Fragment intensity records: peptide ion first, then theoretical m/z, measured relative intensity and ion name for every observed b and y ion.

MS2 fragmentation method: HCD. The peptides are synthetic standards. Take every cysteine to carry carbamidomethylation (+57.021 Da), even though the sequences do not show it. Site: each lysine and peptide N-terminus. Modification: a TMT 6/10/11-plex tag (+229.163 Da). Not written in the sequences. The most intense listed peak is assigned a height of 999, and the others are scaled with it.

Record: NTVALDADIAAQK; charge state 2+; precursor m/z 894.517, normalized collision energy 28
(344.213,344) [b1];(376.276,999) [y1];(445.261,344) [b2]
(504.334,459) [y2];(544.329,672) [b3];(575.371,360) [y3]
(615.366,655) [b4];(646.409,393) [y4];(728.450,426) [b5]
(759.493,639) [y5];(843.477,917) [b6];(874.520,295) [y6]
(945.557,770) [y7];(1029.541,573) [b8];(1060.584,377) [y8]
(1142.625,262) [b9];(1173.668,311) [y9];(1213.663,197) [b10]
(1244.705,688) [y10];(1284.700,197) [b11];(1343.773,164) [y11]
(1412.758,164) [b12];(1444.821,229) [y12]

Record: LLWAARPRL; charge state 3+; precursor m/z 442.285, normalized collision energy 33
(132.102,33) [y1];(193.132,22) [y3++];(271.182,33) [y4++]
(306.701,33) [y5++];(342.219,22) [y6++];(343.254,369) [b1]
(385.256,348) [y3];(435.259,141) [y7++];(456.338,999) [b2]
(470.800,130) [b6++];(491.801,250) [y8++];(519.327,43) [b7++]
(597.377,33) [b8++];(612.394,22) [y5];(642.418,369) [b3]
(683.431,22) [y6];(713.455,152) [b4];(784.492,33) [b5]
(869.510,33) [y7]

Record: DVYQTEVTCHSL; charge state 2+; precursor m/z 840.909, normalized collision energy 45
(110.071,999) [imm. H];(132.102,10) [y1];(219.134,20) [y2]
(345.197,659) [b1];(356.193,60) [y3];(444.266,519) [b2]
(516.224,10) [y4];(607.329,450) [b3];(735.387,320) [b4]
(836.435,140) [b5];(965.478,210) [b6];(1064.546,30) [b7]

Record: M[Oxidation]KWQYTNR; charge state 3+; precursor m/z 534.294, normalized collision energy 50
(175.119,999) [y1];(289.162,260) [y2];(367.735,40) [b2++]
(377.206,30) [b1];(390.210,170) [y3];(460.775,20) [b3++]
(553.273,180) [y4];(612.838,40) [y7++];(681.331,120) [y5]
(867.411,140) [y6]

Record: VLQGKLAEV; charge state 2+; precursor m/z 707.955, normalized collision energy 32
(329.239,529) [b1];(442.323,250) [b2];(492.834,240) [b5++]
(543.840,10) [y8++];(549.376,380) [b6++];(570.381,190) [b3]
(584.895,549) [b7++];(627.403,40) [b4];(649.416,999) [b8++]
(788.508,30) [y5];(845.529,160) [y6];(973.588,130) [y7]
(1086.672,270) [y8]

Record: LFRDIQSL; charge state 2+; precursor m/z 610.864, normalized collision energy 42
(132.102,300) [y1];(219.134,266) [y2];(343.254,400) [b1]
(347.193,33) [y3];(381.229,999) [b4++];(437.771,83) [b5++]
(490.323,316) [b2];(501.800,250) [b6++];(545.316,100) [b7++]
(646.424,33) [b3];(731.405,67) [y6];(761.451,117) [b4]
(874.535,83) [b5];(878.473,183) [y7]

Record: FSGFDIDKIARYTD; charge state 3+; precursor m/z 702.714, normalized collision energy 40
(134.045,40) [y1];(235.092,140) [y2];(377.239,370) [b1]
(398.156,30) [y3];(464.271,240) [b2];(521.292,260) [b3]
(548.322,999) [y7++];(554.257,100) [y4];(605.835,60) [y8++]
(625.294,130) [y5];(662.377,629) [y9++];(668.361,170) [b4]
(684.882,569) [b8++];(738.378,100) [y6];(741.424,160) [b9++]
(776.942,210) [b10++];(783.387,979) [b5];(821.936,80) [y12++]
(865.452,260) [y13++];(896.472,90) [b6];(1011.498,360) [b7]
(1095.636,60) [y7];(1210.663,50) [y8]

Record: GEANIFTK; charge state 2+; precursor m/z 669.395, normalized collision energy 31
(287.192,160) [b1];(376.276,559) [y1];(416.234,589) [b2]
(477.323,589) [y2];(487.271,310) [b3];(601.314,629) [b4]
(624.392,999) [y3];(714.398,789) [b5];(737.476,320) [y4]
(851.519,370) [y5];(861.467,509) [b6];(922.556,490) [y6]
(962.514,290) [b7]

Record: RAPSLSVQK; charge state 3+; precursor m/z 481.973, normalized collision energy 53
(193.639,509) [b1++];(277.684,100) [b3++];(321.200,300) [b4++]
(376.276,999) [y1];(377.742,90) [b5++];(386.271,529) [b1]
(421.258,110) [b6++];(457.308,90) [b2];(504.334,470) [y2]
(554.361,50) [b3];(603.403,170) [y3];(641.393,120) [b4]
(690.435,110) [y4]

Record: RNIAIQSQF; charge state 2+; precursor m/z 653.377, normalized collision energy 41
(166.086,234) [y1];(294.145,52) [y2];(342.721,856) [b4++]
(386.271,195) [b1];(399.263,402) [b5++];(463.293,934) [b6++]
(500.314,221) [b2];(506.809,311) [b7++];(570.838,65) [b8++]
(613.398,272) [b3];(684.435,999) [b4];(797.519,753) [b5]
(925.578,363) [b6];(1012.610,130) [b7]

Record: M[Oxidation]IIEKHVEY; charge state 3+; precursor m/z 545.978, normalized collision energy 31
(182.081,60) [y1];(311.124,30) [y2];(377.206,30) [b1]
(410.192,30) [y3];(452.758,40) [y5++];(490.290,80) [b2]
(517.279,10) [y6++];(545.341,999) [b5++];(547.251,60) [y4]
(573.821,10) [y7++];(603.374,40) [b3];(613.870,819) [b6++]
(663.404,110) [b7++];(727.926,30) [b8++];(732.416,70) [b4]
(904.509,10) [y5];(1033.552,20) [y6]

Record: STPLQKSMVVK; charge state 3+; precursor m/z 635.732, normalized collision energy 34
(317.202,285) [b1];(376.276,856) [y1];(418.250,571) [b2]
(475.344,285) [y2];(557.355,285) [b6++];(574.413,285) [y3]
(575.375,285) [y6++];(600.871,428) [b7++];(639.404,285) [y7++]
(666.391,571) [b8++];(705.453,143) [y4];(715.926,428) [b9++]
(744.473,999) [y9++];(765.460,285) [b10++];(792.485,428) [y5]
(794.997,285) [y10++]

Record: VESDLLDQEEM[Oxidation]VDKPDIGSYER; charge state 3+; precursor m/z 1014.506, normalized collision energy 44
(175.119,350) [y1];(304.162,30) [y2];(329.239,270) [b1]
(458.281,240) [b2];(467.225,40) [y3];(545.313,110) [b3]
(554.257,30) [y4];(611.278,90) [y5];(647.354,50) [y9++]
(660.340,999) [b4];(724.362,689) [y6];(773.424,330) [b5]
(839.389,70) [y7];(886.508,110) [b6];(936.442,150) [y8]
(1001.535,270) [b7];(1129.594,40) [b8];(1258.636,50) [b9]
(1293.700,70) [y9]